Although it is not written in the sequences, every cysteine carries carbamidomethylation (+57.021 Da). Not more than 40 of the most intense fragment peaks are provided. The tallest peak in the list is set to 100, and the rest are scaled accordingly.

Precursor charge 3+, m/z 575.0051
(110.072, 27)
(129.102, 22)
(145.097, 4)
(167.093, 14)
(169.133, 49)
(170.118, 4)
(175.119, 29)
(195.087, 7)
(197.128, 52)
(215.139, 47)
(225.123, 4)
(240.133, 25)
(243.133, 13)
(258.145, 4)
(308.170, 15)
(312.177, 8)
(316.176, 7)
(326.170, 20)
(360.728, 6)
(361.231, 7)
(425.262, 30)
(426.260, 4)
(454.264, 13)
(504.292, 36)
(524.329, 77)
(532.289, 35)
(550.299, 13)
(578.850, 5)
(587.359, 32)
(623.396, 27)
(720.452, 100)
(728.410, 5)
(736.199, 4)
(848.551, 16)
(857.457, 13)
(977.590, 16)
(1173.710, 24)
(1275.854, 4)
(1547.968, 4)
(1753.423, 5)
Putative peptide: ELLGHPVEKPVVLHR, 0.99
PTMs: none; Theoretical neutral mass: 1721.9941 Da; Mass error: -0.3 ppm; Organism: Homo sapiens; Precursor neutral mass: 1721.993 Da; Stretches of unproven order: E1-L2, L3-H5, P6-V7
Peak annotations: imm. H = 110.072, GH-CO internal = 167.093, PV-CO internal = 169.133, y1 = 175.119, GH internal = 195.087, PV internal = 197.128, a2 = 215.139, b2-H2O = 225.123, EK-H2O internal = 240.133, b2 = 243.133, EK internal = 258.145, LGH internal = 308.170, y2 = 312.177, PVE internal = 326.170, y6 2+ = 360.728, y3 = 425.262, PVEK internal = 454.264, y4 = 524.329, b5-H2O = 532.289, b5 = 550.299, y10-NH3 2+ = 578.850, y10 2+ = 587.359, y5 = 623.396, y6 = 720.452, b7-H2O = 728.410, y7 = 848.551, b8-H2O = 857.457, y8 = 977.590, y10 = 1173.710

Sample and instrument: Species: Homo sapiens. Fragmentation was carried out by HCD.